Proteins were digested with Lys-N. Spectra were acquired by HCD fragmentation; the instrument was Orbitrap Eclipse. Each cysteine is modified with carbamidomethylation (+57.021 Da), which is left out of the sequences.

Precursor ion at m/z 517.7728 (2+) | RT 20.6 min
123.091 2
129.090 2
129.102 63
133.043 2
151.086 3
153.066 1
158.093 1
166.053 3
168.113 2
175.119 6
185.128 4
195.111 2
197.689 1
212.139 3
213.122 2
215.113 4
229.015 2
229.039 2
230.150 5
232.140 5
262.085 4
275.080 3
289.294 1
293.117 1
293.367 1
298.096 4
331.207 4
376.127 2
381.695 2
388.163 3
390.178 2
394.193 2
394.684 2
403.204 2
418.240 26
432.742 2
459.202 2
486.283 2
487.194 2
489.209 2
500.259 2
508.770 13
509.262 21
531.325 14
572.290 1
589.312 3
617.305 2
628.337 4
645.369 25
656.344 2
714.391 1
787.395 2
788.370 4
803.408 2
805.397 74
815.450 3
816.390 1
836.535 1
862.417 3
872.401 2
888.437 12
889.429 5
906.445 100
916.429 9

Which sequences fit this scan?
KTCNISVGR (prob. 99%)

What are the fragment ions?
133.043 Imm-C(cam), 158.093 y1-NH3, 175.119 y1, 212.139 b2-H2O, 213.122 b2-NH3, 215.113 y2-NH3, 230.150 b2, 232.140 y2, 262.085 int. TC, 275.080 int. CN, 331.207 y3, 376.127 int. TCN, 388.163 int. CNI, 390.178 b3, 394.193 y7-H2O^2+, 394.684 y7-NH3^2+, 403.204 y7^2+, 418.240 y4, 487.194 b4-NH3, 489.209 int. TCNI, 508.770 precursor-H2O^2+, 509.262 precursor-NH3^2+, 531.325 y5, 589.312 a5, 617.305 b5, 628.337 y6-NH3, 645.369 y6, 787.395 y7-H2O, 788.370 y7-NH3, 803.408 b7, 805.397 y7, 888.437 y8-H2O, 906.445 y8

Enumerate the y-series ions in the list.
y1, y2, y3, y4, y5, y6, y7 and y8.

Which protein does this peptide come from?
Phytanoyl-CoA hydroxylase-interacting protein (PHYHIP, Q92561), residues 322 to 330 (shared; other genes: 1).